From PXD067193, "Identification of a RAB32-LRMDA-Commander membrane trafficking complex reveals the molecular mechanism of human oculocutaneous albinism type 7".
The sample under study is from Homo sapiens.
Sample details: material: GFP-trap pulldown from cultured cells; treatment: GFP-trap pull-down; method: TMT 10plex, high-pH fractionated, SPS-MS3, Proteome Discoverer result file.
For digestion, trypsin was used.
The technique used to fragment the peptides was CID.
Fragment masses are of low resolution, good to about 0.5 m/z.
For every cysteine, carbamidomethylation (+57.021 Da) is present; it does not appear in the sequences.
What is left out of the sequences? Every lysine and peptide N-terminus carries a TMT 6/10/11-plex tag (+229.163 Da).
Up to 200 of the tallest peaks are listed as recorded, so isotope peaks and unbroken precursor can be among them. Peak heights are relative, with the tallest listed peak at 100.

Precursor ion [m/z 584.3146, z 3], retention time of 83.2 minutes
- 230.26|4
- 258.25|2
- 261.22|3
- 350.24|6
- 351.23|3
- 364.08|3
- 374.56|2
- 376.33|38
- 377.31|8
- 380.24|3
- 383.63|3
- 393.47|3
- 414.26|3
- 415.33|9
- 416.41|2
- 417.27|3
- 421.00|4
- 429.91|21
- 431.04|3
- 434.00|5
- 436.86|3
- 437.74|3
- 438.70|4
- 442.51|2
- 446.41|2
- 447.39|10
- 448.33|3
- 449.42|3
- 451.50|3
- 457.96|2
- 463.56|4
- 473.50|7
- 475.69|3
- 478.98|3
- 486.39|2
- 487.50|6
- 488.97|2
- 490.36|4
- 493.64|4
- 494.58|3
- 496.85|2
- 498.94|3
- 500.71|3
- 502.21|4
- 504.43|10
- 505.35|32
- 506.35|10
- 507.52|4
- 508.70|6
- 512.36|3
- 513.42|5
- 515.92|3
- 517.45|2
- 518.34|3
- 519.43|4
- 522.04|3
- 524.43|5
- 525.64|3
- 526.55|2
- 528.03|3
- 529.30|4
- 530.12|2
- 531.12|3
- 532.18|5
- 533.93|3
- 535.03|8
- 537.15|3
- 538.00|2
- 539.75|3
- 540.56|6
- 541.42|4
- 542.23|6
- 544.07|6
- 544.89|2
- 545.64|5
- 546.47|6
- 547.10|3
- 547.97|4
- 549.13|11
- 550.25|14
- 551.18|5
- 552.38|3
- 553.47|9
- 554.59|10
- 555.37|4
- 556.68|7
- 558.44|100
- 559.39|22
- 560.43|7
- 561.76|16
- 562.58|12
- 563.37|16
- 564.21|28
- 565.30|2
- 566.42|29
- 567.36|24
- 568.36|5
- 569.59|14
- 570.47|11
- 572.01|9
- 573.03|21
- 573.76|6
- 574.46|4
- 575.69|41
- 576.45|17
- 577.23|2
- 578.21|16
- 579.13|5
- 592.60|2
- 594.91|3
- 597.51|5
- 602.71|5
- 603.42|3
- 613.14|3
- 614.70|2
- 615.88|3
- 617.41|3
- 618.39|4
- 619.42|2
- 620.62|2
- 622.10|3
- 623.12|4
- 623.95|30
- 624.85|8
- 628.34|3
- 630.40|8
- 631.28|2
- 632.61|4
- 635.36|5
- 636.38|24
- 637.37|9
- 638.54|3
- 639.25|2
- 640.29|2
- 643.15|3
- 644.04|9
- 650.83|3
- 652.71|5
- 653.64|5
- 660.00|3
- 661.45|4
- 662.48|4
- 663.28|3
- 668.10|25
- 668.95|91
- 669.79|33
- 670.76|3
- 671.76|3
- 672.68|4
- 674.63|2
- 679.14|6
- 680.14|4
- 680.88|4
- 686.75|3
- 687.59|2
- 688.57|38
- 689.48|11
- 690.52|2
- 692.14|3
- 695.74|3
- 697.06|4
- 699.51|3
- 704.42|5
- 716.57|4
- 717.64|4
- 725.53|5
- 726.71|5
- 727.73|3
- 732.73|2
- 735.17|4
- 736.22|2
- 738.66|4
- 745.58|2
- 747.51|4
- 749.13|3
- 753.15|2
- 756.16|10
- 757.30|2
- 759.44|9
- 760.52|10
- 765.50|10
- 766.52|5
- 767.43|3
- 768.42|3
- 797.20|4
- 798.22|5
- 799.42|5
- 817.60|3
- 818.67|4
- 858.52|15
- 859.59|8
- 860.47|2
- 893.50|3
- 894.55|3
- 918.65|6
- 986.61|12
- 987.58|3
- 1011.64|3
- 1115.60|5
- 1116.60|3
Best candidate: ESIAEVQEMEK, 0.99
PTMs: only the fixed ones
Formula: C69[13C]8H129N15[15N]2O26S
Calculated mass: 1749.9224 Da
Cleavages seen: 7 of 10
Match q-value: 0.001
Measured neutral mass: 1749.922 Da
Peak identities:
| m/z | ion |
|---|---|
| 376.33 | y1 |
| 377.31 | y1 isotope |
| 429.91 | b6^2+ |
| 447.39 | y5^2+ |
| 505.35 | y2 |
| 506.35 | y2 isotope |
| 558.44 | b8^2+ |
| 561.76 | y7^2+ |
| 623.95 | b9^2+ |
| 630.40 | b4 |
| 631.28 | b4 isotope |
| 636.38 | y3 |
| 637.37 | y3 isotope |
| 688.57 | b10^2+ |
| 759.44 | b5 |
| 765.50 | y4 |
| 766.52 | y4 isotope |
| 858.52 | b6 |
| 859.59 | b6 isotope |
| 893.50 | y5 |
| 986.61 | b7 |
| 987.58 | b7 isotope |
| 1115.60 | b8 |
| 1116.60 | b8 isotope |